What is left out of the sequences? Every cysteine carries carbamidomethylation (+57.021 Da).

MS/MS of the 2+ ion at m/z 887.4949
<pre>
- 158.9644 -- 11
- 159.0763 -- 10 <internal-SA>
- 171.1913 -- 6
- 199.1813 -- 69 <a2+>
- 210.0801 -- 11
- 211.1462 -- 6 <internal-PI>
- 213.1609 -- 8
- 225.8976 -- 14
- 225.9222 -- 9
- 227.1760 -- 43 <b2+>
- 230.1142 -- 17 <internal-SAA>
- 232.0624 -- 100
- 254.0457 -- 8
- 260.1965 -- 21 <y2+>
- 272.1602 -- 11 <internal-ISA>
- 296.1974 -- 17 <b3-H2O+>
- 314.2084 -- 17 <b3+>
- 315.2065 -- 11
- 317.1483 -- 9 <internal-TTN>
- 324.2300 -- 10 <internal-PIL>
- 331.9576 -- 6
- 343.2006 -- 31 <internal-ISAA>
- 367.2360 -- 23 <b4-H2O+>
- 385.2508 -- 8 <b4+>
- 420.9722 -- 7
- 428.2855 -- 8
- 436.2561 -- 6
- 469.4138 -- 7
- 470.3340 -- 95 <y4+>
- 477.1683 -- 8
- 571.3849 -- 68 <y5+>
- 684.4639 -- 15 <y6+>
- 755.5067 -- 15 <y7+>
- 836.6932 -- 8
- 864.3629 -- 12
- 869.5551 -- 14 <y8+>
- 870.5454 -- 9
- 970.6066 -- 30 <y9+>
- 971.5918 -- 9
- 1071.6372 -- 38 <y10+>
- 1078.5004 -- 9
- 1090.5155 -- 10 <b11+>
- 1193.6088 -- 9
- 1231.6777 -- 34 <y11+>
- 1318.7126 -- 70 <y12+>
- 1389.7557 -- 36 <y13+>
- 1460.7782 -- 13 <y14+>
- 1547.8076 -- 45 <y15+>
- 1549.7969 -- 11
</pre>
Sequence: IISAASCTTNAITPILK [0.99]
Mods: only the fixed ones | Chemical formula: C77H136N20O25S | Precursor mass error: +2.6 ppm | Bond coverage: 13 of 16 | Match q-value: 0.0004 | Observed mass: 1772.975 Da

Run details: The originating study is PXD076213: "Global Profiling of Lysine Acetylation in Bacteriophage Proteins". The study profiles lysine acetylation across the proteome of the Acinetobacter baumannii phage vB_AbaM_DLP3. It compares purified phage particles with phage-infected host cells sampled 15 minutes after infection, and tests several protein solubilisation methods (urea, RapiGest, deoxycholate) to improve coverage. Digestion enzyme: trypsin. Acquired on Q Exactive HF with HCD.